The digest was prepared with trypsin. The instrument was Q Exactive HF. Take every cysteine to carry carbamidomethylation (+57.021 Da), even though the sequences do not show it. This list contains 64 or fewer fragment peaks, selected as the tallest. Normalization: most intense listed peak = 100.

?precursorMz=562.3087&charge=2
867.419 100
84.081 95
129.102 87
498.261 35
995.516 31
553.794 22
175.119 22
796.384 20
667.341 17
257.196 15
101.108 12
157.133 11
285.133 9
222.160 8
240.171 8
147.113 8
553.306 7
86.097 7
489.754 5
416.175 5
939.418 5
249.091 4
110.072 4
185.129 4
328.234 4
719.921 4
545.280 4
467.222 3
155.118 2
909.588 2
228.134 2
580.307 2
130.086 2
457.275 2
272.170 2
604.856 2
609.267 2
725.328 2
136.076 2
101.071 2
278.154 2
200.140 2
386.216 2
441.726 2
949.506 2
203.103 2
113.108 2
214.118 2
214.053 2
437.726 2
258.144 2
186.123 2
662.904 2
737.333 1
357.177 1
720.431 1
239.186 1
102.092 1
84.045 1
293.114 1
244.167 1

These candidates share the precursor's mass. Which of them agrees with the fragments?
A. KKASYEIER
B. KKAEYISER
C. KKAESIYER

Option C, KKAESIYER. Matched ions (b and y): 8 for A, 10 for B and 12 for C.

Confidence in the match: 99%
Identified fragments: y1 (175.12), y3 (467.22), y4 (580.31), y5 (667.34), y6 (796.38), y7 (867.42), y8 (995.52), y8++ (498.26), b2 (257.20), b3 (328.23), b4 (457.28), b8 (949.51), b2-H2O (239.19), b2-NH3 (240.17), a1 (101.11), precursor-H2O++ (553.31), precursor-NH3++ (553.79), internal KA (200.14), internal YE (293.11), immonium E-H2O (84.05), immonium K-NH3 (84.08), immonium L/I (86.10), immonium Y (136.08)